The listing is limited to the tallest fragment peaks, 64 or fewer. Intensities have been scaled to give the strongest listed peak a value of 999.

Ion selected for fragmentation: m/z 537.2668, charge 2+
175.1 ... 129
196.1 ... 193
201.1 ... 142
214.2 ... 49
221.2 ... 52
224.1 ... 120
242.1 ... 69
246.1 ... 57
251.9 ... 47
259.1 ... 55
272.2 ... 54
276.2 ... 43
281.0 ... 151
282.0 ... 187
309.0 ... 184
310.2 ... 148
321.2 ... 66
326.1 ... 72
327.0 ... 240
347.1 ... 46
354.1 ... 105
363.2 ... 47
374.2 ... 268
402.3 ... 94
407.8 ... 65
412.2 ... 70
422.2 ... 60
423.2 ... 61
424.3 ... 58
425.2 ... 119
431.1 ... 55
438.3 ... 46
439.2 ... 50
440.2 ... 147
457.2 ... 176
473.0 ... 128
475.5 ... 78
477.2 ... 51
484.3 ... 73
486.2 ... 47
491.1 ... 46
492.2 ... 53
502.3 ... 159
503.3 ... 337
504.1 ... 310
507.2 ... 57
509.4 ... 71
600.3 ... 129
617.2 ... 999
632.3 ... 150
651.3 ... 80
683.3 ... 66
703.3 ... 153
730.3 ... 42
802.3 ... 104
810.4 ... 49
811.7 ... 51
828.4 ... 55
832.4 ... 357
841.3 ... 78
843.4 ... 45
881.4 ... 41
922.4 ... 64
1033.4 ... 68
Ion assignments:
m/z 175.1: y1
m/z 246.1: y2
m/z 374.2: y3
m/z 503.3: y4
m/z 632.3: y5
m/z 703.3: y6
m/z 832.4: y7
m/z 242.1: b2
m/z 828.4: b7
m/z 486.2: y4-NH3
m/z 224.1: b2-H2O
m/z 354.1: b3-NH3
m/z 425.2: b4-NH3
m/z 683.3: b6-NH3
m/z 810.4: b7-H2O
m/z 881.4: b8-H2O
m/z 214.2: a2
Top hit: QLEAEEQAR
Assignment confidence: 0.99
Competing matches: -
Mods: none
Elemental formula: C43H72N14O18
Calculated monoisotopic mass: 1072.5149 Da
Error: +3.9 ppm
Explained intensity: 29%
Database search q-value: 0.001
Measured neutral mass: 1072.519 Da

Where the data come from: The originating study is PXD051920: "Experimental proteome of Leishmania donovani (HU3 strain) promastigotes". Sample source (organism): Leishmania donovani. The sample: strain: HU3; material: promastigote cells; time: mid-logarithmic growth phase; medium: RPMI with 10% fetal bovine serum and hemin. Digest: trypsin. MS instrument: LTQ Orbitrap Velos. Low-resolution MS/MS; allow 0.5 m/z on fragment masses.